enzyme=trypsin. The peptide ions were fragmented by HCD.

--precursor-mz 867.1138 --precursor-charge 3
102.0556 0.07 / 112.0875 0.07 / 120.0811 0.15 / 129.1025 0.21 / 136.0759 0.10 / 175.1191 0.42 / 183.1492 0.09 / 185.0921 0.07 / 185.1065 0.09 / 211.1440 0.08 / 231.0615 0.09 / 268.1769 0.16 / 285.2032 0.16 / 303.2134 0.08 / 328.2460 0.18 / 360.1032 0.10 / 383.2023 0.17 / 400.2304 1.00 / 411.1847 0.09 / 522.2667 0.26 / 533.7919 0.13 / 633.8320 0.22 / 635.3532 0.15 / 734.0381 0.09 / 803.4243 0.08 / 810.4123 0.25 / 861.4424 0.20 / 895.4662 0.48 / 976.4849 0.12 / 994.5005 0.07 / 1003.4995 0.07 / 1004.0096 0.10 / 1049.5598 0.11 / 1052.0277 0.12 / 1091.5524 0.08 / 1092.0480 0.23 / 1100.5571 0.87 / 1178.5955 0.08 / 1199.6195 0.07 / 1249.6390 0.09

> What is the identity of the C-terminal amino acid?
R, that is, arginine.

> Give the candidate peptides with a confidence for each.
KRDPPSEPSPLEAEFQRLPSYR 0.99

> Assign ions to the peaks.
102.0556 (immonium E), 112.0875 (immonium R-NH3), 120.0811 (immonium F), 136.0759 (immonium Y), 175.1191 (y1+), 183.1492 (int PL-CO), 185.0921 (int PS), 211.1440 (int PL), 268.1769 (b2-NH3+), 285.2032 (b2+), 383.2023 (b3-NH3+), 400.2304 (b3+), 411.1847 (int PPSE), 522.2667 (y4+), 533.7919 (y8++), 633.8320 (y10++), 635.3532 (y5+), 734.0381 (y19+++), 803.4243 (y13++), 810.4123 (b7+), 861.4424 (precursor-NH3+++), 895.4662 (y15++), 976.4849 (b9-H2O+), 994.5005 (b9+), 1003.4995 (y17++), 1004.0096 (y17++ isotope), 1049.5598 (y8-NH3+), 1052.0277 (y18++), 1091.5524 (b10+), 1092.0480 (y19-NH3++), 1100.5571 (y19++), 1178.5955 (y9-NH3+), 1249.6390 (y10-NH3+)